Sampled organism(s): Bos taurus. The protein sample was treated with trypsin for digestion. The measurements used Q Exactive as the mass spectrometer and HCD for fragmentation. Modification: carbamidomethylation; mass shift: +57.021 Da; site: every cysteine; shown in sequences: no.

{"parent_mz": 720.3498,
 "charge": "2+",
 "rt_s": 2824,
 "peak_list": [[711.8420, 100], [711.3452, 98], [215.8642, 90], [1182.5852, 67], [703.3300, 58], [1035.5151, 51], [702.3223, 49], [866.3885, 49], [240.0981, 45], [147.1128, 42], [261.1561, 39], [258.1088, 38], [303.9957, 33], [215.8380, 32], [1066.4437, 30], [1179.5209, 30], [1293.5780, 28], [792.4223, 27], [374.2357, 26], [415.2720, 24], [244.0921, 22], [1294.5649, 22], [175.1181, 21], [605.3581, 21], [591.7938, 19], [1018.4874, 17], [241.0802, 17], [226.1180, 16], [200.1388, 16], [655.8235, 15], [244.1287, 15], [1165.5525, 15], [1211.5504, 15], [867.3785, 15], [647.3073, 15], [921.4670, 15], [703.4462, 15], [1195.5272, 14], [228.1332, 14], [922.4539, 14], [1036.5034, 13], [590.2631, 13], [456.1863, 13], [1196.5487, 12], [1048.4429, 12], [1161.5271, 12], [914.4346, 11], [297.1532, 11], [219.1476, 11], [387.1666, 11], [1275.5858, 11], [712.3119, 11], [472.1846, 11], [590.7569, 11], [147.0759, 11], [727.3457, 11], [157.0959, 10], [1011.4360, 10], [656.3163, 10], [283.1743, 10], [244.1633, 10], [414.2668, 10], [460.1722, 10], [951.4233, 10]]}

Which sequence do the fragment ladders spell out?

Since the precursor at m/z 720.3498 has charge 2+, its neutral mass is 1438.685 Da.

Reading from the C-terminal end, the y series starts at water plus a proton (19.018):
y1 147.1128: +128.0950 = K
y2 261.1561: +114.0433 = N
y3 374.2357: +113.0796 = L/I
y(n) 792.4223: +418.1866 = a gap of unknown composition
y(n) 921.4670: +129.0447 = E
y(n) 1035.5151: +114.0481 = N
y(n) 1182.5852: +147.0701 = F
Whole peptide (MH+) minus the last y ion: 257.11 = a gap that could be A + W, or E + Q

The b ladder begins at 1.007 (a proton) and is read from the N-terminus:
b2 258.1088: +257.1015 = a gap that could be A + W, or C(+57.02) + P, or E + Q
b(n) 951.4233: +693.3145 = a gap of unknown composition
b(n) 1066.4437: +115.0204 = D
b(n) 1179.5209: +113.0772 = L/I
b(n) 1293.5780: +114.0571 = N
Last b ion to MH+ minus water: 128.10 = K

Across the two ladders, b 951.4233 to the complement of y 792.4223: 303.15 = a gap that could be M(+15.99) + R

These steps get as far as [gap 257.1015]FNE[gap 303.15]DLNK, leaving the gaps open. I and L are not distinguished.

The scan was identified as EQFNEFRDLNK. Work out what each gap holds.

EQ weighs 257.101, for the gap of 257.1015.
FR weighs 303.170, for the gap of 303.15.
Peptide mass: 1438.684 Da (calculated).

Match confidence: 99%
Peaks accounted for:
- y1, 147.1128
- y2, 261.1561
- y3, 374.2357
- y6, 792.4223
- y7, 921.4670
- y8, 1035.5151
- y9, 1182.5852
- y9 2+, 591.7938
- y10 2+, 655.8235
- b2, 258.1088
- b7, 951.4233
- b8, 1066.4437
- b9, 1179.5209
- b9 2+, 590.2631
- b10, 1293.5780
- b10 2+, 647.3073
- y2-NH3, 244.1287
- y8-NH3, 1018.4874
- y9-NH3, 1165.5525
- b2-H2O, 240.0981
- b2-NH3, 241.0802
- b3-H2O, 387.1666
- b8-H2O, 1048.4429
- b9-H2O, 1161.5271
- b10-H2O, 1275.5858
- precursor-H2O 2+, 711.3452
- precursor-NH3 2+, 711.8420
- int(LN-CO), 200.1388
- int(LN), 228.1332
- int(NE), 244.0921